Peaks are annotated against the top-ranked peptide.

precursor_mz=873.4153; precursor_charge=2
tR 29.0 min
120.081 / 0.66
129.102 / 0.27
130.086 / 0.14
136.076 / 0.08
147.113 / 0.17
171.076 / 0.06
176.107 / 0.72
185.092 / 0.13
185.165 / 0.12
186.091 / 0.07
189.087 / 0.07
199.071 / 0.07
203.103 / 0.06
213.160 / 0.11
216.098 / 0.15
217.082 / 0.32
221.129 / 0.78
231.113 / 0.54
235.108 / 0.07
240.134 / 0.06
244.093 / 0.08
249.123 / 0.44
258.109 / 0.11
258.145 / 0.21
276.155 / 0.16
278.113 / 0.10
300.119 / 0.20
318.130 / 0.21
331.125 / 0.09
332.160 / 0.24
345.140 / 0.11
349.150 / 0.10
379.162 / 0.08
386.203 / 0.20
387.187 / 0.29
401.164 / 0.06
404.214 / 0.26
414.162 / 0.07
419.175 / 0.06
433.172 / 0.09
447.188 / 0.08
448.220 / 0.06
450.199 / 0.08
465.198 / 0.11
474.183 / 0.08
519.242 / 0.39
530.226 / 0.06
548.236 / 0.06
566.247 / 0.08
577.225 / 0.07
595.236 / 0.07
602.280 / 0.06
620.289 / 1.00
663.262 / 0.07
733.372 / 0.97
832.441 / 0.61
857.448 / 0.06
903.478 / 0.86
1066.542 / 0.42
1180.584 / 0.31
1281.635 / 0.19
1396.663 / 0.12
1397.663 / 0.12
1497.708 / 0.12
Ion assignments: y1 (147.113), y2 (276.155), y3 (404.214), y4 (519.242), y5 (620.289), y6 (733.372), y7 (832.441), y8 (903.478), y9 (1066.542), y10 (1180.584), y11 (1281.635), y12 (1396.663), y13 (1497.708), b2 (249.123), b4 (465.198), b5 (566.247), y1-18 (129.102), y1-17 (130.086), y2-18 (258.145), y3-18 (386.203), y3-17 (387.187), y5-18 (602.280), b2-18 (231.113), b3-18 (332.160), b4-18 (447.188), b5-18 (548.236), b6-17 (663.262), a2 (221.129), int TT-18 (185.092), int VI-28 (185.165), int TD-28 (189.087), int TD-18 (199.071), int TT (203.103), int VI (213.160), int TN (216.098), int TD (217.082), int YA (235.108), int DQ (244.093), int QE (258.109), int NY (278.113), int TTD-18 (300.119), int TTD (318.130), int DTN (331.125), int TDQ (345.140), int NYA (349.150), int TNY (379.162), int TTDT (419.175), int NYAV (448.220), int TNYA (450.199), int TDQE (474.183), imm. F (120.081), imm. Y (136.076), y12 13C (1397.663)
Top hit: FTTDTNYAVITDQEK
Assignment confidence: 0.99
Alternative assignments: none
Modified residues: none
Molecular formula: C76H116N18O29
Error: +0.3 ppm
Matched intensity: 90%
Source protein: Lipoprotein (VSAL_I1969, B6EH72)
Organism: Aliivibrio salmonicida
Neutral mass: 1744.816 Da
Stretches of unproven order: F1-T2

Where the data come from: The sample was taken from Aliivibrio salmonicida LFI1238. Proteins were cut into peptides with trypsin. Acquisition details: instrument Q Exactive, fragmentation HCD.